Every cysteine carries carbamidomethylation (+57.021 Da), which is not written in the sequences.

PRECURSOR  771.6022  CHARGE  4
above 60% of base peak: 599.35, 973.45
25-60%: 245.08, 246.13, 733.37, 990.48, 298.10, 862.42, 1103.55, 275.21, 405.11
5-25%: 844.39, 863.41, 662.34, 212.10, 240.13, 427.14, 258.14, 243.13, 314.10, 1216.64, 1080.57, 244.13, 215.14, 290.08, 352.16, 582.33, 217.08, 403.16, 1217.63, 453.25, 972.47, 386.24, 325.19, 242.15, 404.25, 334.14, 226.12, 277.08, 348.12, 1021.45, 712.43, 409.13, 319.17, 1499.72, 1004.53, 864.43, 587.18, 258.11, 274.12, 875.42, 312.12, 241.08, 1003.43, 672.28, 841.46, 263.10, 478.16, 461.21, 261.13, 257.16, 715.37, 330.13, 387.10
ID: EADECIESEDKTLAEM(+15.99)LLQEAEEEKK
Confidence: 90%
Theoretical neutral mass: 3082.3846 Da; Intensity explained: 44%; Bond coverage: 8 of 25; Organism: Homo sapiens; Neutral mass: 3082.380 Da
Labelled peaks: 275.21 y2 | 404.25 y3 | 662.34 y5 | 733.37 y6 | 862.42 y7 | 990.48 y8 | 1103.55 y9 | 1216.64 y10 | 386.24 y3-H2O | 258.14 y4-H2O++ | 715.37 y6-H2O | 844.39 y7-H2O | 972.47 y8-H2O | 973.45 y8-NH3 | 298.10 b3-H2O | 427.14 b4-H2O | 587.18 b5-H2O | 387.10 internal DEC-H2O | 403.16 internal ECI | 405.11 internal DEC | 461.21 internal LAEM(+15.99)

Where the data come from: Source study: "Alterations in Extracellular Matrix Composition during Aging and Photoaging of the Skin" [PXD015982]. Taxon: Homo sapiens. Digest: trypsin. The instrument used was LTQ Orbitrap Velos.